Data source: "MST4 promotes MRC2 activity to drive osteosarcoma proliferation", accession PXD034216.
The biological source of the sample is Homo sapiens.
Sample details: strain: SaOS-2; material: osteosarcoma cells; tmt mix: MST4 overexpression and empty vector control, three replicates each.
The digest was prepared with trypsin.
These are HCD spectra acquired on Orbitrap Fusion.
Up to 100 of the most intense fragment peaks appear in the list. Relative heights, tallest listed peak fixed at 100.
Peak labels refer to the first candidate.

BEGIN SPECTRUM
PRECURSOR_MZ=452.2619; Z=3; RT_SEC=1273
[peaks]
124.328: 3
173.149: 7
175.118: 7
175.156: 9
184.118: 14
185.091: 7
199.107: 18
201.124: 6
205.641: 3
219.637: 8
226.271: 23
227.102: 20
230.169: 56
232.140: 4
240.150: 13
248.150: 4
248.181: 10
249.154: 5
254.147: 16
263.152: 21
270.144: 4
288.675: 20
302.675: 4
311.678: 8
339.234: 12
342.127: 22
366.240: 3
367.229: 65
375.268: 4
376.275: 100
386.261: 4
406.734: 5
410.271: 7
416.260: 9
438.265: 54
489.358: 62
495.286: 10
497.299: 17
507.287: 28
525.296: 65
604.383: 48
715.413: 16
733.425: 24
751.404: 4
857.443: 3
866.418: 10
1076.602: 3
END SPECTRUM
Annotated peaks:
- y1, 376.275
- b3, 525.296
- b1, 367.229
- y2, 489.358
- cleaved tag, 230.169
- b2, 438.265
- y3, 604.383
- b3-18, 507.287
- y4, 733.425
- int PED, 342.127
- b3(2+), 263.152
- int PE, 227.102
- int PE-28, 199.107
- a3, 497.299
- y4-18, 715.413
- b3-18(2+), 254.147
- b1(2+), 184.118
- a1, 339.234
- b6, 866.418
- b2(2+), 219.637
- b4(2+), 311.678
- a2, 410.271
- int SP, 185.091
- y5-18(2+), 406.734
- b4-18(2+), 302.675
Proposed sequence: (+229.16)-HASPEDIK(+229.16) [99%]
Mods: a TMT 6/10/11-plex tag on the N-terminus and a TMT 6/10/11-plex tag on K8
Formula: C54[13C]8H101N13[15N]2O18
Precursor error: -1.4 ppm
Matched intensity: 82%
Bonds covered: 7 of 7
Protein: DnaJ homolog subfamily B member 6 (DNAJB6, O75190)
Position in protein: 13-20
Species: Homo sapiens
Precursor neutral mass: 1353.764 Da
Order taken from the database: none